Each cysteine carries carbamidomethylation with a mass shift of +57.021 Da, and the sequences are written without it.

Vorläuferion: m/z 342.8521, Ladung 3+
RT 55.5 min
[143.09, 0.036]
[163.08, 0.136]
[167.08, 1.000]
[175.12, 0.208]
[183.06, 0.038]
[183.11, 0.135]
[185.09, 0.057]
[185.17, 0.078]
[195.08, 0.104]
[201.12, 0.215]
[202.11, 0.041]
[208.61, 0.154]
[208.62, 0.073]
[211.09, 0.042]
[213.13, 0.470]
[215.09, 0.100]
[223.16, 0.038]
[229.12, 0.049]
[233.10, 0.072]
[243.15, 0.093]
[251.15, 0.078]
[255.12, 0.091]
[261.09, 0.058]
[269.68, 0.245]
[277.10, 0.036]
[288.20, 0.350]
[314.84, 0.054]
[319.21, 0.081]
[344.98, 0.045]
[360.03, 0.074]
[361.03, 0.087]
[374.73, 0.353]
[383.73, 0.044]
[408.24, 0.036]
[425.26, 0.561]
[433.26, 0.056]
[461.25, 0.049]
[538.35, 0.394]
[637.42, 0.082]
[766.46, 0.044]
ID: EMEVLHLR
P(correct): 99%
PTMs: none | Chemical formula: C44H75N13O13S | Calculated monoisotopic mass: 1025.5328 Da | Share of listed intensity explained: 57% | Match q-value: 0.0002 | Order not fixed by the main ion series: E1-M2
What each peak is:
175.12	y1
201.12	int. EV-CO
213.13	y3(2+)
223.16	int. LH-CO
229.12	int. EV
233.10	a2
251.15	int. LH
261.09	b2
269.68	y4(2+)
288.20	y2
319.21	y5(2+)
374.73	y6-H2O(2+)
383.73	y6(2+)
408.24	y3-NH3
425.26	y3
538.35	y4
637.42	y5
766.46	y6

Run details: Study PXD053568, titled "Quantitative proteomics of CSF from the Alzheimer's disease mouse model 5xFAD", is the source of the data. Taxon: Mus musculus. The sample: material: cerebrospinal fluid. Digested with trypsin. Precursors were fragmented using HCD; instrument: Q Exactive HF.